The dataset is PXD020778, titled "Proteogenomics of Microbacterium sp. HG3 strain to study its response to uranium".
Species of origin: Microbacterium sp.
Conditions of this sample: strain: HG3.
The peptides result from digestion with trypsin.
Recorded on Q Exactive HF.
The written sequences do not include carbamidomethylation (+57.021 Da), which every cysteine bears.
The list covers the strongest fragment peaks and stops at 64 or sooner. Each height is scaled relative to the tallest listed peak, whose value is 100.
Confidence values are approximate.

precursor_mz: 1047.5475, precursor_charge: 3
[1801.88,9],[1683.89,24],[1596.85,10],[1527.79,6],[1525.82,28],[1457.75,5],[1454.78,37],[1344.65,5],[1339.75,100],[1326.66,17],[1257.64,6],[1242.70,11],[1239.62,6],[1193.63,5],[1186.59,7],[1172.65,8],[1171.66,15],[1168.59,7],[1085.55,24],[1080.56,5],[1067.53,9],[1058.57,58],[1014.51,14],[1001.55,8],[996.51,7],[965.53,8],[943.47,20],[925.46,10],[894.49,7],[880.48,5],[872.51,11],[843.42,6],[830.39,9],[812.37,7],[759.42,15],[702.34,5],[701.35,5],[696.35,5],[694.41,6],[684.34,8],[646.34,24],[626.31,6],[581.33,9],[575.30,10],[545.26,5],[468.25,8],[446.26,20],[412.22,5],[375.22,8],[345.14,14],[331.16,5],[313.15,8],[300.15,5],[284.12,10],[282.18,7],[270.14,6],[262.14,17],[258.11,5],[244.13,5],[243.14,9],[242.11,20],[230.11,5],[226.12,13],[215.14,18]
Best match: EIDSKEQIAATASISAADPAIGELIAEAIDK, probability 80%; alternatively EVESKEQIAATASISAADPAIGELIAEAIDK, probability 10%
Measured neutral mass: 3139.621 Da
Assigned peaks under the best match: 215.14: a2, 230.11: internal-SAA, 243.14: b2, 244.13: y2-H2O, 258.11: internal-EQ, 262.14: y2, 282.18: internal-PAI, 284.12: internal-ADP, 300.15: internal-IGE, 313.15: internal-DSK-H2O, 331.16: internal-DSK, 345.14: internal-SAAD, 375.22: y3, 446.26: y4, 468.25: internal-PAIGE, 575.30: y5, 581.33: internal-PAIGEL, 646.34: y6, 702.34: b6, 759.42: y7, 812.37: b7-H2O, 830.39: b7, 872.51: y8, 925.46: b8-H2O, 943.47: b8, 996.51: b9-H2O, 1001.55: y9, 1014.51: b9, 1058.57: y10, 1067.53: b10-H2O, 1085.55: b10, 1168.59: b11-H2O, 1171.66: y11, 1186.59: b11, 1239.62: b12-H2O, 1242.70: y12, 1257.64: b12, 1326.66: b13-H2O, 1339.75: y13, 1344.65: b13, 1454.78: y14, 1457.75: b14, 1525.82: y15, 1596.85: y16, 1683.89: y17, 1801.88: b18